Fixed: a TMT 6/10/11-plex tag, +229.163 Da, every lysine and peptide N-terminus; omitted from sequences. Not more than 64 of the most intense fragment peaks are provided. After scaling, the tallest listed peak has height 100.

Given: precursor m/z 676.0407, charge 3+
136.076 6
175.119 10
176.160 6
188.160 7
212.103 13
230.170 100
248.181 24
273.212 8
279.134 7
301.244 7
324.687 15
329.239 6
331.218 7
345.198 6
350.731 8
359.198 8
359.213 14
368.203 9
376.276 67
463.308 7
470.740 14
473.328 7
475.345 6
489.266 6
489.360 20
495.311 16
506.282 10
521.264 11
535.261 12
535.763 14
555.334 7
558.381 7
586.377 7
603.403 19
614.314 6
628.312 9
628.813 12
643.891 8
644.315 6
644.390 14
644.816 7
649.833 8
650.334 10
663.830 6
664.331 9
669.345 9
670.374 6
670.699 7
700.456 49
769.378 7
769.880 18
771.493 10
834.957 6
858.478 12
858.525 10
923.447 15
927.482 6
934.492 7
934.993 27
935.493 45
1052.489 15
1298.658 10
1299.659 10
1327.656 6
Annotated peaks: 376.276: y1 +K, 489.360: y2 +L, 603.403: y3 +N, 700.456: y4 +P, 350.731: y4(2+), 771.493: y5 +A, 858.525: y6 +S, 359.213: b1 +E, 506.282: b2 +F, 669.345: b3 +Y, 470.740: b5(2+) +RD, 535.261: b6(2+) +E, 628.312: b8(2+) +VS, 663.830: b9(2+) +A, 769.378: b11(2+) +PN, 586.377: y3-NH3, 923.447: b5-NH3, 1052.489: b6-NH3, 331.218: a1, 136.076: imm. Y, 230.170: intact tag, 535.763: b6(2+) iso1, 628.813: b8(2+) iso1, 664.331: b9(2+) iso1
Best match: EFYRDEVSAPNLK (99%)
PTMs: only the fixed ones
Elemental formula: C86[13C]8H146N20[15N]2O27
Theoretical neutral mass: 2025.0937 Da
Mass error: +3.2 ppm
Bonds covered: 11 of 12
Measured neutral mass: 2025.100 Da
Order not shown by the fragments: R4-D5

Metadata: Taxon: Drosophila melanogaster. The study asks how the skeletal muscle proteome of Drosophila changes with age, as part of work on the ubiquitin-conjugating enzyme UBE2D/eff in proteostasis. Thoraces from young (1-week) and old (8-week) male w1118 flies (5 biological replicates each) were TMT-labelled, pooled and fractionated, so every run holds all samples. Sample conditions: run type: fraction series; strain: w1118; material: thorax (skeletal muscle), male; mixed conditions: age 1 week and 8 weeks; fraction: 15. The digesting enzyme was trypsin. Instrument: Orbitrap Fusion (fragmentation by HCD).